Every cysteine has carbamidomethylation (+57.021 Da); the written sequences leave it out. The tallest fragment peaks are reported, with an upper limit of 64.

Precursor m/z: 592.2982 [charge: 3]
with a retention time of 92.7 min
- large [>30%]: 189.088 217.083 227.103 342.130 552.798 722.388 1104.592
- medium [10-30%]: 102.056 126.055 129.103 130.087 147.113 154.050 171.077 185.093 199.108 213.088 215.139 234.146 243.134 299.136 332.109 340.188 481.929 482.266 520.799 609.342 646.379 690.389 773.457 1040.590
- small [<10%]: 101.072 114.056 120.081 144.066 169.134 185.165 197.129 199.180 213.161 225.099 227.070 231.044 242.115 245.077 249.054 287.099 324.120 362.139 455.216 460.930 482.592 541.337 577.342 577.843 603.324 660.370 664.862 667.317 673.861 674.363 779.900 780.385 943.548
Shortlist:
1) SEDPELPYM(ox)RPPLSK (confident, 99%)
Theoretical neutral mass: 1773.8607 Da
Source protein: Apoptosis-inducing factor 1, mitochondrial (AIFM1, O95831)
Order not fixed by the main ion series: S1-E2, P7-R10, P11-L13
Ions assigned: 102.056 -> immonium E, 129.103 -> y1-H2O, 130.087 -> y1-NH3, 147.113 -> y1, 189.088 -> a2, 217.083 -> b2, 234.146 -> y2, 324.120 -> int EDP-H2O, 332.109 -> b3, 340.188 -> int PEL, 342.130 -> int EDP, 455.216 -> int DPEL, 481.929 -> y12+++, 482.266 -> y12+++ iso1, 520.799 -> y9-CH4SO++, 541.337 -> y5, 552.798 -> y9++, 577.342 -> y10-CH4SO++, 577.843 -> y10-CH4SO++ iso1, 609.342 -> y10++, 664.862 -> y11-H2O++, 673.861 -> y11++, 674.363 -> y11++ iso1, 690.389 -> y12-CH4SO++, 722.388 -> y12++, 779.900 -> y13++, 1040.590 -> y9-CH4SO, 1104.592 -> y9

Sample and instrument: The sample originates from Homo sapiens. Experimental condition: method: Q Exactive, LC-MS/MS. The fragmentation method was HCD.